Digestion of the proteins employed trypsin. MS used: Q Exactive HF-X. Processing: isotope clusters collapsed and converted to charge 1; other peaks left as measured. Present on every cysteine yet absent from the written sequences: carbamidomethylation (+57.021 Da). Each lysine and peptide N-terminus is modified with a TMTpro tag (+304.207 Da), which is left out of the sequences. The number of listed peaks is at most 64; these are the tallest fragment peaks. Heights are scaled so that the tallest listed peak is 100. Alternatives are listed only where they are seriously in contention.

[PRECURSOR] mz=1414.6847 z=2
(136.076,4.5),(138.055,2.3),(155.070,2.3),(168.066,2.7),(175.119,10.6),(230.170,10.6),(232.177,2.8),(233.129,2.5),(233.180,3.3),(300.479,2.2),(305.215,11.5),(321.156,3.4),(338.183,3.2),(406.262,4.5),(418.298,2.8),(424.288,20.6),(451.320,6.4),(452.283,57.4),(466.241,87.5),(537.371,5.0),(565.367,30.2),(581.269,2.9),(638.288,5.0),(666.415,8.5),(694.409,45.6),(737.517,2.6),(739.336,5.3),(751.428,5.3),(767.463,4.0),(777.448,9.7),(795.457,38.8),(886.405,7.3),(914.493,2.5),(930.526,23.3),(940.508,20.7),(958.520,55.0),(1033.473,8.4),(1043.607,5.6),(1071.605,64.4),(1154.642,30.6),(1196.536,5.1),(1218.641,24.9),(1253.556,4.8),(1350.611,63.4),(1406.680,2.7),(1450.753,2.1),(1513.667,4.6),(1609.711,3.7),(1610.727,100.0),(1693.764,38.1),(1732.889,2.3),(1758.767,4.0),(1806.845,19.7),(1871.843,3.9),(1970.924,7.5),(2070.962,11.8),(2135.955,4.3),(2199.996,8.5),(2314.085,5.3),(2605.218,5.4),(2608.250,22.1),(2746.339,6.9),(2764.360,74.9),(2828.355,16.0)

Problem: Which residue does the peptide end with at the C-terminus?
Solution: Arginine [R].

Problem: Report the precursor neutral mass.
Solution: The calculation (m/z − 1.00728) × 2 returns 2827.355 Da.

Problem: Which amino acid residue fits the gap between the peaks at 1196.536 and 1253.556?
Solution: Observed 57.020, residue mass 57.021, matched to glycine (G).

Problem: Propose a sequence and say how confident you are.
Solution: FLETYLM(ox)PYPGYFFTGDGAYR
Confidence in the match: near certain, 99%

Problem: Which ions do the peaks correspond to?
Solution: y1 175.119 | y2 338.183 | y4 466.241 | y5 581.269 | y6 638.288 | y7 739.336 | y8 886.405 | y9 1033.473 | y10 1196.536 | y11 1253.556 | y12 1350.611 | y13 1513.667 | y14 1610.727 | b1 452.283 | b2 565.367 | b3 694.409 | b4 795.457 | b5 958.520 | b6 1071.605 | b7 1218.641 | y2-NH3 321.156 | y15-CH4SO 1693.764 | y16-CH4SO 1806.845 | y18-CH4SO 2070.962 | y19-CH4SO 2199.996 | b4-H2O 777.448 | b5-H2O 940.508 | b7-CH4SO 1154.642 | a1 424.288 | a2 537.371 | a3 666.415 | a4 767.463 | a5 930.526 | a6 1043.607 | precursor 2828.355 | imm Y 136.076 | whole tag 305.215

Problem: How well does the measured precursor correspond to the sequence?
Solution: m/z calculated: 1414.6837. Resulting error: +0.7 ppm.

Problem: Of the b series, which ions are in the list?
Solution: b1, b2, b3, b4, b5, b6 and b7.

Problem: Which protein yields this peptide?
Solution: Acetyl-coenzyme A synthetase (LOC103052928, A0A9F5MVD7), residues 506 to 526.